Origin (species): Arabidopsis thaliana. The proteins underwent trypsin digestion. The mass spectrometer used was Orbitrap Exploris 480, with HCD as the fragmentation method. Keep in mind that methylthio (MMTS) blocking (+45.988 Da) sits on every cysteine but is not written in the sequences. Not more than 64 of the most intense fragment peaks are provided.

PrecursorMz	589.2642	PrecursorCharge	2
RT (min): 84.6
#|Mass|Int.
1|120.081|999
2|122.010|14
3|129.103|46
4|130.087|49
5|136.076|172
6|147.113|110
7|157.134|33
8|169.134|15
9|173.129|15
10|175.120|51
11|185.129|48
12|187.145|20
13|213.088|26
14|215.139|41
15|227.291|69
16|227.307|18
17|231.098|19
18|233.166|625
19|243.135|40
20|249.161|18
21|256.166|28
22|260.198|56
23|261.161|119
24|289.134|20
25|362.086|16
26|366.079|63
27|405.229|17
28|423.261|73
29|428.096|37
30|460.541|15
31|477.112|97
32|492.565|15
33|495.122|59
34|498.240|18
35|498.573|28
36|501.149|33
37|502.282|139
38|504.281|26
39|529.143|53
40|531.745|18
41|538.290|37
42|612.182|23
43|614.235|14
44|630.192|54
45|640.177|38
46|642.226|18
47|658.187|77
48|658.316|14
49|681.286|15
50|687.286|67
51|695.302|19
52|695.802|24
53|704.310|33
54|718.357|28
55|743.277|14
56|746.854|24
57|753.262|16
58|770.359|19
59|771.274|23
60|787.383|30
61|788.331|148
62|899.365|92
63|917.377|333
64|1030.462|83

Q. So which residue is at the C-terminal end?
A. K (lysine).

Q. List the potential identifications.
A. FLETCDYIK [0.99]

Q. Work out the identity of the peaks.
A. 120.08 F immonium | 233.17 a2 | 917.38 y7 | 136.08 Y immonium | 788.33 y6 | 261.16 b2 | 147.11 y1 | 899.37 y7-H2O | 1030.46 y8 | 423.26 y3 | 687.29 y5 | 366.08 internal-TCD | 495.12 internal-ETCD | 260.20 y2 | 529.14 internal-TCDY | 130.09 y1-NH3 | 129.10 y1-H2O | 215.14 internal-LE-CO | 243.14 internal-LE | 428.10 internal-CDY | 538.29 y4 | 213.09 internal-ET-H2O | 231.10 internal-ET